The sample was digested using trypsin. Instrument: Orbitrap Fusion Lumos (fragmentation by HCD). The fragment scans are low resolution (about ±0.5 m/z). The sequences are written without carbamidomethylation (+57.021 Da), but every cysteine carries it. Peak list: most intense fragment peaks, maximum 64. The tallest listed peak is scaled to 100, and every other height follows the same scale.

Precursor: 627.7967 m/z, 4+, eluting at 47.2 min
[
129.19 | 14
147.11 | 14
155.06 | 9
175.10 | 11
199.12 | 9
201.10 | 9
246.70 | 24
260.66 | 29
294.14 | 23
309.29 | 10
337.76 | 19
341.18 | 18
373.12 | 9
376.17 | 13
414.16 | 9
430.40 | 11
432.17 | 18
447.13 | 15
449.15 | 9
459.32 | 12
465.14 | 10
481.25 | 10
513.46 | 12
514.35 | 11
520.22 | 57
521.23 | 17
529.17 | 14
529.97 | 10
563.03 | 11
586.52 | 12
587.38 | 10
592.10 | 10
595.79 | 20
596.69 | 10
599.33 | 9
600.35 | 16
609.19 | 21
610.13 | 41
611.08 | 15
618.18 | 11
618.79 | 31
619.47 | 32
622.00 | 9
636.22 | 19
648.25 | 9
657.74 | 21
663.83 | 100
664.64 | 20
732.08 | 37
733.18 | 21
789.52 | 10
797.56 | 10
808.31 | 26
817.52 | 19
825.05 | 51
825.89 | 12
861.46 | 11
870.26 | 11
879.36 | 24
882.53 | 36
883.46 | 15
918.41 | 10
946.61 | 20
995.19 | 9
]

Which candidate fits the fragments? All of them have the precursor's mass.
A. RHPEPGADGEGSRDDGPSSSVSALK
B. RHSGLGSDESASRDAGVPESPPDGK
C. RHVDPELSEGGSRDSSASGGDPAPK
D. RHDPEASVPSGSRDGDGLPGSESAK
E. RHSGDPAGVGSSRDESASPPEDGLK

A, i.e. RHPEPGADGEGSRDDGPSSSVSALK.

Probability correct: 99%
Assignments: y1 147.11, y15(2+) 732.08, y17(2+) 825.05, y18(2+) 882.53, y20(2+) 946.61, y21(2+) 995.19, y21(3+) 663.83, b2 294.14, b4 520.22, b4(2+) 260.66, b5(2+) 309.29, b6(2+) 337.76, b9(2+) 459.32, b12(2+) 595.79, b16(2+) 817.52, b5-H2O 599.33, b3-H2O or b7(2+) 373.12, b4+i 521.23